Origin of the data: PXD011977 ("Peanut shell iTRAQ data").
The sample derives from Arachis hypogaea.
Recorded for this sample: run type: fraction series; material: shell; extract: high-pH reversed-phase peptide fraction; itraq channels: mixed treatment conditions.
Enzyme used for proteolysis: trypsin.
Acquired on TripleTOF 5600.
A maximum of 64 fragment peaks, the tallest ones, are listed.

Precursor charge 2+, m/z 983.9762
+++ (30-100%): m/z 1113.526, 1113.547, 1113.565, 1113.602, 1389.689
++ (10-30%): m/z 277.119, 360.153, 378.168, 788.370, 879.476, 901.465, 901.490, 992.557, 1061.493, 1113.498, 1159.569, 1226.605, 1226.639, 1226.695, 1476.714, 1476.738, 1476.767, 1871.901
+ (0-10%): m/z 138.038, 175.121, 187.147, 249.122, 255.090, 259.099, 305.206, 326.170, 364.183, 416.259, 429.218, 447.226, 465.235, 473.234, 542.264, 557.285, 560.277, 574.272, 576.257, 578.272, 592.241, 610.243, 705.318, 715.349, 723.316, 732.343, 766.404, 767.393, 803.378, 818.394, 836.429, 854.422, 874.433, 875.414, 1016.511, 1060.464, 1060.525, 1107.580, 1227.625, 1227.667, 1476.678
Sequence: FETLSYLPDLNEEQLR
Reliability: 99%
Modifications: none
Monoisotopic mass: 1965.9684 Da
Precursor error: -15.5 ppm
Matched intensity: 36%
Backbone bonds with an ion: 10 of 15
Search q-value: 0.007
From protein: Ribulose bisphosphate carboxylase small subunit, chloroplastic (RBCS, A0A444X9E1)
Position in protein: 70-85
Species: Arachis hypogaea
Precursor neutral mass: 1965.938 Da
Residues the ladder does not order: F1-E2, L10-E13, Q14-L15
Marked peaks:
y1 175.121
y3 416.259
y7 901.465
y8 1016.511
y9 1113.547
y9(2+) 557.285
y10 1226.639
y11 1389.689
y12 1476.738
b2 277.119
b3 378.168
b5 578.272
b7 854.422
b3-18 360.153
b4-18 473.234
b5-18 560.277
b7-18 836.429
a2 249.122
internal LPD 326.170
internal TLSY 465.235